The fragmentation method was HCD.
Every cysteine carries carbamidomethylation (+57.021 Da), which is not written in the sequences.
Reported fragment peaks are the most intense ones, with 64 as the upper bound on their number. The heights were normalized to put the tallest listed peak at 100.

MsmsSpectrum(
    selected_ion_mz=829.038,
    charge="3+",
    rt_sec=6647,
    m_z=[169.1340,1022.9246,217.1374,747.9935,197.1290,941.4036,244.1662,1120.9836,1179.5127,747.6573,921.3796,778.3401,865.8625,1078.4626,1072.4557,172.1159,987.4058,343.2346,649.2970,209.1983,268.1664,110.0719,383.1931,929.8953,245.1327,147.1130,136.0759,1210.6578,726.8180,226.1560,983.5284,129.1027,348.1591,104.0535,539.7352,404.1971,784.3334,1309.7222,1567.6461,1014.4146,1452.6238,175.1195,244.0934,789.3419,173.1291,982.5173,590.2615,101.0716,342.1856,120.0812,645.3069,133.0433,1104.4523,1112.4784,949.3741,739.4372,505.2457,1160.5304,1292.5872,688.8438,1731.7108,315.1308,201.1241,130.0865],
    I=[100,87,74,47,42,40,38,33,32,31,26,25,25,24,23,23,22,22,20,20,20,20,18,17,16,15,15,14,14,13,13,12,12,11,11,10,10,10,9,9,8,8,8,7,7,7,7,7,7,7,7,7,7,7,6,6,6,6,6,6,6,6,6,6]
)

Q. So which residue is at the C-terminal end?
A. Lysine, symbol K.

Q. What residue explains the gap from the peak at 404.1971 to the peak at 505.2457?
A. A residue mass of 101.0477, that of threonine (T), matches the observed gap of 101.0486.

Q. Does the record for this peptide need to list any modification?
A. Nope.

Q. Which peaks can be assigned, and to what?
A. y1 = 147.11; y2 = 244.17; y3 = 404.20; y4 = 505.25; y6 = 649.30; y7 = 778.34; y8 = 941.40; y9 = 1078.46; y9^2+ = 539.74; y10 = 1179.51; y10^2+ = 590.26; y11 = 1292.59; y12 = 1452.62; y12^2+ = 726.82; y13 = 1567.65; y13^2+ = 784.33; y14^2+ = 865.86; y15^2+ = 929.90; y16^2+ = 987.41; y17^2+ = 1022.92; y18^2+ = 1072.46; y19^2+ = 1120.98; y19^3+ = 747.66; b2 = 245.13; b3 = 342.19; y1-H2O = 129.10; y1-NH3 = 130.09; y2-H2O = 226.16; y15-NH3^2+ = 921.38; y17-NH3^2+ = 1014.41; a2 = 217.14; internal PV-CO = 169.13; internal PV = 197.13; internal DQ = 244.09; internal PVA = 268.17; internal ADQ = 315.13; internal PVAD = 383.19; Q immonium = 101.07; M immonium = 104.05; H immonium = 110.07; C(cam) immonium = 133.04; Y immonium = 136.08; y19^3+ iso1 = 747.99

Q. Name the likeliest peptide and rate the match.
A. MLPVADQYDCITHYEGSTCPK (99%)